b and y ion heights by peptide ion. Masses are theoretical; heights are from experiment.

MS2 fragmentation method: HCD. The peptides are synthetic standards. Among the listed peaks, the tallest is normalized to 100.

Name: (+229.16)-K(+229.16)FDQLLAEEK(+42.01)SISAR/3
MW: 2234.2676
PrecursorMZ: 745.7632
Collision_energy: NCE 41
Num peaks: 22
175.119 18 y1
294.218 2 b1++
333.188 4 y3
367.752 2 b2++
425.265 100 b3++
446.272 5 y4
489.295 44 b4++
533.304 8 y5
545.837 24 b5++
587.428 2 b1
602.379 12 b6++
637.897 7 b7++
702.419 8 b8++
703.410 12 y6
766.940 5 b9++
832.452 10 y7
849.523 7 b3
961.495 10 y8
977.582 5 b4
1032.532 18 y9
1145.616 11 y10
1386.759 4 y12

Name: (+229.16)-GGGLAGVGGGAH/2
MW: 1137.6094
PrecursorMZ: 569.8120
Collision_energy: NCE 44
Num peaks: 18
156.077 100 y1
227.114 11 y2
284.135 4 y3
287.192 4 b1
341.157 5 y4
344.213 4 b2
398.178 7 y5
401.235 15 b3
497.247 1 y6
514.319 26 b4
554.268 2 y7
585.356 21 b5
642.377 46 b6
741.446 8 b7
798.467 6 b8
855.489 8 b9
912.510 10 b10
983.547 1 b11

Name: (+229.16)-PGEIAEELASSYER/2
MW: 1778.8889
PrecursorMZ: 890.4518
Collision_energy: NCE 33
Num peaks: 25
175.119 100 y1
304.162 6 y2
327.223 3 b1
384.244 18 b2
467.225 7 y3
513.287 99 b3
554.257 11 y4
626.371 47 b4
641.289 14 y5
697.408 33 b5
712.326 14 y6
825.410 41 y7
826.451 43 b6
954.453 29 y8
955.493 70 b7
1068.578 27 b8
1083.495 17 y9
1139.615 31 b9
1154.532 39 y10
1226.647 12 b10
1267.616 28 y11
1313.679 5 b11
1396.659 7 y12
1453.681 10 y13
1605.785 24 b13

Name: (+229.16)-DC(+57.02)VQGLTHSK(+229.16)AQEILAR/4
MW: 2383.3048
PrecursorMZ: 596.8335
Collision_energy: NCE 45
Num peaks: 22
175.119 60 y1
246.156 8 y2
345.197 62 b1
359.240 9 y3
472.324 16 y4
505.228 100 b2
552.636 1 b11+++
579.364 8 y8++
601.367 7 y5
604.296 36 b3
622.880 29 y9++
691.409 11 y10++
729.425 6 y6
732.355 20 b4
741.933 7 y11++
789.376 34 b5
798.475 3 y12++
800.462 10 y7
826.986 3 y13++
902.460 6 b6
1003.508 2 b7
1244.752 1 y9

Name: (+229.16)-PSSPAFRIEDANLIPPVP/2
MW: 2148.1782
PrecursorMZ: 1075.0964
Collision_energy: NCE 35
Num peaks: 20
116.071 5 y1
215.139 4 y2
312.192 11 y3
409.245 100 y4
414.255 2 b2
501.287 4 b3
607.840 2 b9++
665.354 14 b10++
667.377 2 y12++
669.377 2 b5
700.872 2 b11++
757.894 47 b12++
814.436 48 b13++
870.978 29 b14++
919.504 5 b15++
1214.673 2 b9
1329.700 11 b10
1514.780 3 b12
1627.864 9 b13
1740.948 11 b14

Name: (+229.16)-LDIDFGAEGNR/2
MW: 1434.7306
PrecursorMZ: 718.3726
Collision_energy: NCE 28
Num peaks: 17
175.119 15 y1
343.254 19 b1
346.183 31 y3
458.281 47 b2
546.263 5 y5
571.365 9 b3
603.284 4 y6
686.392 100 b4
750.353 94 y7
833.461 8 b5
865.380 11 y8
890.482 8 b6
961.519 13 b7
978.464 29 y9
1090.562 28 b8
1093.491 19 y10
1261.626 7 b10

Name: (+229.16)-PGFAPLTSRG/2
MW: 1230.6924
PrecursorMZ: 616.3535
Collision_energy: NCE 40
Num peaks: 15
232.140 7 y2
319.172 9 y3
384.244 22 b2
420.220 6 y4
531.313 52 b3
533.304 4 y5
578.837 5 b9++
602.350 100 b4
630.357 31 y6
699.403 6 b5
701.394 15 y7
812.487 19 b6
848.462 8 y8
905.484 12 y9
913.534 5 b7

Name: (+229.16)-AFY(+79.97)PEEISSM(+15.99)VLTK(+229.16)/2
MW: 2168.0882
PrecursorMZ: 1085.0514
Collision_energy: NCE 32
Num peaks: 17
301.207 66 b1
376.276 60 y1
448.276 53 b2
477.323 50 y2
590.407 41 y3
689.476 17 y4
691.305 100 b3
917.401 13 b5
923.543 5 y6
1010.575 21 y7
1046.443 28 b6
1123.659 7 y8
1159.527 25 b7
1246.559 6 b8
1252.702 5 y9
1478.797 20 y11
1579.695 5 b11

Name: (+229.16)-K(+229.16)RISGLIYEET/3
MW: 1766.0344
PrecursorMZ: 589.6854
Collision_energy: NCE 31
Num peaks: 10
120.066 18 y1
249.108 3 y2
500.837 2 b5++
557.379 28 b6++
613.921 74 b7++
695.453 58 b8++
759.974 100 b9++
824.495 41 b10++
1113.751 2 b6
1226.835 1 b7

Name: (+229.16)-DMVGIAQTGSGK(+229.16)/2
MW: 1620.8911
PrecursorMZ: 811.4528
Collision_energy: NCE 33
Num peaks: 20
345.197 75 b1
376.276 46 y1
433.297 27 y2
476.238 91 b2
520.329 23 y3
575.306 81 b3
577.351 58 y4
632.328 88 b4
678.398 48 y5
745.412 79 b5
806.457 52 y6
816.449 47 b6
877.494 99 y7
944.507 32 b7
990.578 21 y8
1045.555 18 b8
1047.600 100 y9
1146.668 28 y10
1189.608 9 b10
1277.708 28 y11